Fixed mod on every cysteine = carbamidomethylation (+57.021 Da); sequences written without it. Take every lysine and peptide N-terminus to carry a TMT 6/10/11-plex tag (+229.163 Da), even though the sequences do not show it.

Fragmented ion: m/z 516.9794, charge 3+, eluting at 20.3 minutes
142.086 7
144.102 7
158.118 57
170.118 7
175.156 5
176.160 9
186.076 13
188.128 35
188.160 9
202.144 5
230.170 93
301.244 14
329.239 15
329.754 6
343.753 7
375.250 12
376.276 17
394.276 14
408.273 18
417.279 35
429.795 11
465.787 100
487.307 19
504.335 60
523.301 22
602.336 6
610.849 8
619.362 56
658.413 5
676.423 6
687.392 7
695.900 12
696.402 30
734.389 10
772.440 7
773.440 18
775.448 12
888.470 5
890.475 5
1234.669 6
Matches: {"VKEN[+0.9840]DQK": "firm"}
Calculated monoisotopic mass: 1547.9128 Da
Explained intensity: 57%
Backbone bonds with an ion: 6 of 6
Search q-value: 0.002
Protein's organism: Mus musculus
Order taken from the database: none
Fragment assignments:
376.276	y1
504.335	y2
619.362	y3
734.389	y4
610.849	y6++
329.239	b1
343.753	b2++
408.273	b3++
465.787	b4++
523.301	b5++
487.307	y2-NH3
602.336	y3-NH3
301.244	a1
230.170	cleaved tag

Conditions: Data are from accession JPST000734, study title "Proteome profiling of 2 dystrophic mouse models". The material is from Mus musculus. Recorded for this sample: strain: C57BL/6 background; material: tibialis anterior muscle; health: mixed: healthy and Duchenne muscular dystrophy models; time: 16 weeks of age; multiplexed genotypes: wild type, mdx, mdx52 (3 mice each); fraction: IEF fraction 49. Proteolysis was carried out with trypsin. These are HCD spectra acquired on Q Exactive.